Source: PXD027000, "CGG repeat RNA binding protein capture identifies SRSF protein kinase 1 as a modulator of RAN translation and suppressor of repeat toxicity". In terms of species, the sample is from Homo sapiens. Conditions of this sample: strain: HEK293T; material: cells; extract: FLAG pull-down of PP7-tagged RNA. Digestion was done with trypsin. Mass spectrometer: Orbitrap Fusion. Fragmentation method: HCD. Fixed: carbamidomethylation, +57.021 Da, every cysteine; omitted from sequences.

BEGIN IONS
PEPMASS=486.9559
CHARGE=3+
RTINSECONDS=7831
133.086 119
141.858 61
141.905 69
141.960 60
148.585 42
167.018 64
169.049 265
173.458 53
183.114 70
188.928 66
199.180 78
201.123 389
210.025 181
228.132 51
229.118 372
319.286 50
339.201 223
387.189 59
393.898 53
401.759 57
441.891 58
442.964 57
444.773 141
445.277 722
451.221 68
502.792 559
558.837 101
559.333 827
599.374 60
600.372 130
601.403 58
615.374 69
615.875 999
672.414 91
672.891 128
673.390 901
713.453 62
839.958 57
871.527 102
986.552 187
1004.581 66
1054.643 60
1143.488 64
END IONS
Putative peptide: IDILDSALLR(+10.01)PGR(+10.01)
Estimated probability: 0.99
Runners-up: none
Modifications: a heavy SILAC label on R10 and a heavy SILAC label on R13 | Chemical formula: C51[13C]12H111N11[15N]8O19 | Calculated mass: 1457.8469 Da | Error: -0.7 ppm | Explained intensity: 69% | Species: Homo sapiens
Labelled peaks: y3+ +PGR(+10.01) at 339.20, y7++ at 401.76, y8++ +S at 445.28, y9+ +D at 1004.58, y9++ at 502.79, y10++ +L at 559.33, y11++ +I at 615.88, y12++ +D at 673.39, b2+ +ID at 229.12, y8-H2O+ at 871.53, y9-H2O+ at 986.55, a2+ at 201.12, internal LDSA at 387.19